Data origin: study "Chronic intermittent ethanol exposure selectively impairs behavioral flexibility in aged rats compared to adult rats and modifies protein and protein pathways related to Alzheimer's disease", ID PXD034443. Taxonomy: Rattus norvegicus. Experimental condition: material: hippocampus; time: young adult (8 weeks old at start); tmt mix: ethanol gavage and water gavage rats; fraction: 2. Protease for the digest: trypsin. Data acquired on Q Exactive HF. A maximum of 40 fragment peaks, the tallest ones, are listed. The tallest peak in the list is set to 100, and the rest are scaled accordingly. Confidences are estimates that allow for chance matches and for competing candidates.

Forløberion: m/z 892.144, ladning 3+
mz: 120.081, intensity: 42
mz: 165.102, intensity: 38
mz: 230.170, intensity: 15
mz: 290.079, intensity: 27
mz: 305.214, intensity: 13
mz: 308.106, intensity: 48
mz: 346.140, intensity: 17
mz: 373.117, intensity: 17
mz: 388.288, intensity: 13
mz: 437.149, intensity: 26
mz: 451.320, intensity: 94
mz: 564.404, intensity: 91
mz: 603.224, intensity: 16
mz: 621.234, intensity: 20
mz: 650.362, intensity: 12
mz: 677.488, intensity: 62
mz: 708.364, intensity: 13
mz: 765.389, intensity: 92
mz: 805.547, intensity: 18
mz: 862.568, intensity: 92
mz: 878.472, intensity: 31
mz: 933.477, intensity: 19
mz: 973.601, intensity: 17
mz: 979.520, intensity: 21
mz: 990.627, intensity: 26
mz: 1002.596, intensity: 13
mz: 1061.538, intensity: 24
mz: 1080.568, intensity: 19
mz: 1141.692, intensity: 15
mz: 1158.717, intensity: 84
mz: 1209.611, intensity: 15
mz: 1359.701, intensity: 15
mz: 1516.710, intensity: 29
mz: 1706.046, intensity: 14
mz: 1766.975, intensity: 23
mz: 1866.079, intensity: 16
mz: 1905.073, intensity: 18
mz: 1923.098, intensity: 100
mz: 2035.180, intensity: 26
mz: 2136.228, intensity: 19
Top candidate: FC(cam)ETTIGC(cam)K(tmtpro)DPAQGQLLK(tmtpro)
Estimated confidence: 99%
Competing matches: -
Molecular formula: C104[13C]14H194N26[15N]4O35S2
Intensity explained: 74%
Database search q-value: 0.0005
Protein match: Glycerol-3-phosphate dehydrogenase [NAD(+)], cytoplasmic (Gpd1, O35077)
Observed mass: 2673.410 Da
Fragment ions: 120.081 F immonium; 290.079 int(C(cam)E); 305.214 whole tag; 308.106 b(2); 437.149 b(3); 451.320 y(1); 564.404 y(2); 621.234 b(5)-H2O; 650.362 int(GC(cam)K(tmtpro)); 677.488 y(3); 708.364 int(C(cam)K(tmtpro)D); 765.389 int(GC(cam)K(tmtpro)D); 805.547 y(4); 862.568 y(5); 973.601 y(6)-NH3; 990.627 y(6); 1141.692 y(8)-NH3; 1158.717 y(8); 1516.710 b(10); 1706.046 y(10); 1866.079 y(11); 1905.073 y(12)-H2O; 1923.098 y(12)